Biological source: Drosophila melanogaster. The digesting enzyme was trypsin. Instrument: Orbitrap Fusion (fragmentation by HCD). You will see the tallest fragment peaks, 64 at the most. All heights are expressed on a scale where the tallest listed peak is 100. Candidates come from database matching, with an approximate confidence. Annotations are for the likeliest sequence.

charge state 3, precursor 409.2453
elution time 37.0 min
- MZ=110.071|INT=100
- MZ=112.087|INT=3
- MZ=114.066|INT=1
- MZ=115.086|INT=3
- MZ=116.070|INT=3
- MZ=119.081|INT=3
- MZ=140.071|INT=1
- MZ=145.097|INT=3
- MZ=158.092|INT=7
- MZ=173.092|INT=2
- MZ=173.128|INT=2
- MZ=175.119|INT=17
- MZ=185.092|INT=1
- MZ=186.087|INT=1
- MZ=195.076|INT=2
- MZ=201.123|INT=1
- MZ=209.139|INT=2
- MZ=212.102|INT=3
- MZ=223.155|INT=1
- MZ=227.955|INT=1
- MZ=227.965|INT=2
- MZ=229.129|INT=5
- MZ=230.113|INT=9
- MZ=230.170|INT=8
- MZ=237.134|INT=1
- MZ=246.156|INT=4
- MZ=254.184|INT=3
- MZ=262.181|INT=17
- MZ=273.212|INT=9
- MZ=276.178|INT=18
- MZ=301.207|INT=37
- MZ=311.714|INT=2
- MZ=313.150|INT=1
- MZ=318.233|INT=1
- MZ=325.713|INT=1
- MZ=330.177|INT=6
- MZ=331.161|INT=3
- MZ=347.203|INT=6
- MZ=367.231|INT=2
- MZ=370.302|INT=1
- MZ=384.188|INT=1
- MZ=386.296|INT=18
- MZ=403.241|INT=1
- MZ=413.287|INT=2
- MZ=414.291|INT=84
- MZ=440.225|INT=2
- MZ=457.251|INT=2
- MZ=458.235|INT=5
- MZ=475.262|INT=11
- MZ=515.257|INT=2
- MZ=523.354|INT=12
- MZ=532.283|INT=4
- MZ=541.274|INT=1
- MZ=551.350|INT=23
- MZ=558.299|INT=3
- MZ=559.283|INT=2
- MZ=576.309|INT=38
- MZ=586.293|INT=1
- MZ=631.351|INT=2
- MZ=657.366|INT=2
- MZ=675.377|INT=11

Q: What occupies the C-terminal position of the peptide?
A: That is arginine (R).

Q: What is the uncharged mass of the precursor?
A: With 1.00728 as the proton mass, (m/z − 1.00728) × 3 = 1224.714 Da.

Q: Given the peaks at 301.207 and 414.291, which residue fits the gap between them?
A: It works out to 113.084, which fits leucine or isoleucine (L/I) (residue mass 113.084).

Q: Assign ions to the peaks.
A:
175.119	y1
246.156	y2
347.203	y3
475.262	y4
576.309	y5
675.377	y6
301.207	b1
414.291	b2
551.350	b3
276.178	b3 2+
325.713	b4 2+
158.092	y1-NH3
229.129	y2-NH3
330.177	y3-NH3
457.251	y4-H2O
458.235	y4-NH3
558.299	y5-H2O
559.283	y5-NH3
657.366	y6-H2O
367.231	b5-H2O 2+
273.212	a1
386.296	a2
523.354	a3
403.241	prec-H2O 3+
145.097	int(TA-CO)
173.092	int(TA)
173.128	int(VT-CO)
201.123	int(VT)
209.139	int(HV-CO)
212.102	int(TQ-H2O)
230.113	int(TQ)
237.134	int(HV)
313.150	int(TQT-H2O)
331.161	int(TQT)
110.071	imm H
112.087	imm R-NH3
230.170	intact tag

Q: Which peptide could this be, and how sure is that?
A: (+229.16)-ALHVTQTAR (prob. 99%)